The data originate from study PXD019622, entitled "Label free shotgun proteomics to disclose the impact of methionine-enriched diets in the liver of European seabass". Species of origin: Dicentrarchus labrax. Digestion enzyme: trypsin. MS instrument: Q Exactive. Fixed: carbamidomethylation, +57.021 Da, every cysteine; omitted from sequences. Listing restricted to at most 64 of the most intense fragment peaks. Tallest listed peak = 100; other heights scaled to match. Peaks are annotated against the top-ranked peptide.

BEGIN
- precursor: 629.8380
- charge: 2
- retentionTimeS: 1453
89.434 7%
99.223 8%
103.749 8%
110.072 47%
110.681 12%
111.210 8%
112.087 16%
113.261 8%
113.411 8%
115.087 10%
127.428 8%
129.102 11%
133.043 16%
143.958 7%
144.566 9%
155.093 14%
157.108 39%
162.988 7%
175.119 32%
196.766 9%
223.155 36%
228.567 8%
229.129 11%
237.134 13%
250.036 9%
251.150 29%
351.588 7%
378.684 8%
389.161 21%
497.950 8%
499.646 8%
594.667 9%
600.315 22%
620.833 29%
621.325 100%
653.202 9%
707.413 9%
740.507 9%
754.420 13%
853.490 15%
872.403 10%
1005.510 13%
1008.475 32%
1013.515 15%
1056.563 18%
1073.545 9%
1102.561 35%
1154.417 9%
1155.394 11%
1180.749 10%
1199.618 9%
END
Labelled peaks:
175.119,y1
1005.510,y10
1102.561,y11
754.420,b8
853.490,b9
1013.515,b10
157.108,y1-H2O
229.129,y2-NH3
389.161,y3-NH3
237.134,b2-NH3
620.833,precursor-H2O²⁺
621.325,precursor-NH3²⁺
112.087,immonium R-NH3
133.043,immonium C(cam)
Proposed peptide: RPAISTAGVCAR (prob. 0.99)
Mods: only the fixed ones; Chemical formula: C51H91N19O16S; Theoretical neutral mass: 1257.6612 Da; Error: +0.2 ppm; Bond coverage: 6 of 11; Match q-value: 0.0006; Protein: AB hydrolase-1 domain-containing protein (ephx2, A0A8C4DTQ7); Location: 417-428; Observed mass: 1257.661 Da; Stretches of unproven order: A3-G8